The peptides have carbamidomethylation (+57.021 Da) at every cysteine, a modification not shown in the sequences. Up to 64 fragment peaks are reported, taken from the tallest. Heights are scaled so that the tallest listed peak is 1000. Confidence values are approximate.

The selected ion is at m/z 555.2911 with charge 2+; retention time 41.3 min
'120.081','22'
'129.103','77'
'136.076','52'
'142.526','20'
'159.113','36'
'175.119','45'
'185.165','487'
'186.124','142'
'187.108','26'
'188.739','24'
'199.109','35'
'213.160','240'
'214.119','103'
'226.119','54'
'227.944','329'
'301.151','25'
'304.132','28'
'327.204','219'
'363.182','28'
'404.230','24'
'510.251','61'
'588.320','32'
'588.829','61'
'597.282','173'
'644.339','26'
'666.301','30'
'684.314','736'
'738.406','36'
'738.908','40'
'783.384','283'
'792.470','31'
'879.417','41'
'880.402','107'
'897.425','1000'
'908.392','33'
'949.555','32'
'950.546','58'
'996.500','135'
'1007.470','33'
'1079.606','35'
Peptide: IVNVSSFMGR
P(correct): 99%
Lower-ranked matches: none found
Mods: none
Formula: C48H80N14O14S
Theoretical neutral mass: 1108.5699 Da
Precursor mass error: -2.0 ppm
Intensity explained: 79%
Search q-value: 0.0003
Source protein: 17-beta-hydroxysteroid dehydrogenase type 6 (HSD17B6, G5BB63)
Order not shown by the fragments: M8-G9
Annotation: 120.081 is immonium F; 159.113 is internal-VS-CO; 175.119 is y1; 185.165 is a2; 186.124 is internal-VN-CO; 187.108 is internal-VS; 213.160 is b2; 214.119 is internal-VN; 301.151 is internal-NVS; 327.204 is b3; 363.182 is y3; 510.251 is y4; 597.282 is y5; 666.301 is y6-H2O; 684.314 is y6; 783.384 is y7; 879.417 is y8-H2O; 880.402 is y8-NH3; 897.425 is y8; 996.500 is y9

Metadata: Species listed for the study: Mus musculus and Heterocephalus glaber. Sample conditions: extract: in-gel tryptic digest. For digestion, trypsin was used. For these measurements the instrument was Orbitrap Exploris 480 and fragmentation was done by HCD.